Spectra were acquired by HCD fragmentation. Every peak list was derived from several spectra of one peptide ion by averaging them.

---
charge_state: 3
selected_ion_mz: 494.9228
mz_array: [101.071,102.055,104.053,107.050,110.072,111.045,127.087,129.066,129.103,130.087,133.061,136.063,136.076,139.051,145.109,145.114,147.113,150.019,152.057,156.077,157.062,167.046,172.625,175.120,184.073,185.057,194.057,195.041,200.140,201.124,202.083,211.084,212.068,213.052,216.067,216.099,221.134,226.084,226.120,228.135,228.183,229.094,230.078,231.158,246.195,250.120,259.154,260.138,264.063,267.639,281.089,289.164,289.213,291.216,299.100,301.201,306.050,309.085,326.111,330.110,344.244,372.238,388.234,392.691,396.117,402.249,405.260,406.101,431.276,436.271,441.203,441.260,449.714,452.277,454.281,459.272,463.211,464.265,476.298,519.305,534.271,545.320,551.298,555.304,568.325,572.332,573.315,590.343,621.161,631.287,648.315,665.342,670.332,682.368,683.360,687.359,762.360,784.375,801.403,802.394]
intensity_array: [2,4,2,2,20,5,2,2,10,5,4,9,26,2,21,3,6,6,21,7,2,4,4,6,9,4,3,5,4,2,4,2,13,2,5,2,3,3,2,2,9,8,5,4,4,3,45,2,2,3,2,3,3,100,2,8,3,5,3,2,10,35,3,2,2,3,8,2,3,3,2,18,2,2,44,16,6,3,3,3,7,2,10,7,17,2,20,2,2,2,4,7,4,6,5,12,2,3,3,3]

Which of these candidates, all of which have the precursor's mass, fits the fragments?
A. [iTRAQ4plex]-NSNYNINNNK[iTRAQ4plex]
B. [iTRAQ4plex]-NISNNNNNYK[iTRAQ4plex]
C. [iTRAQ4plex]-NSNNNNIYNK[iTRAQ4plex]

Option B. Matching b and y ions: 4 for A, 10 for B and 4 for C.

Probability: 99%
Peaks accounted for:
291.216 y1
259.154 b1
454.281 y2
372.238 b2
136.076 immonium Y
145.109 whole tag
573.315 b4
441.260 b3-H2O
568.325 y3
459.272 b3
687.359 b5
551.298 y3-NH3
344.244 a2
184.073 internal SN-H2O
229.094 internal NN
665.342 y4-NH3
555.304 b4-H2O
682.368 y4
683.360 y4 isotope
231.158 a1
670.332 b5-NH3
202.083 internal SN
801.403 b6
802.394 b6 isotope
436.271 y2-H2O
784.375 b6-NH3
431.276 a3
201.124 internal IS
545.320 a4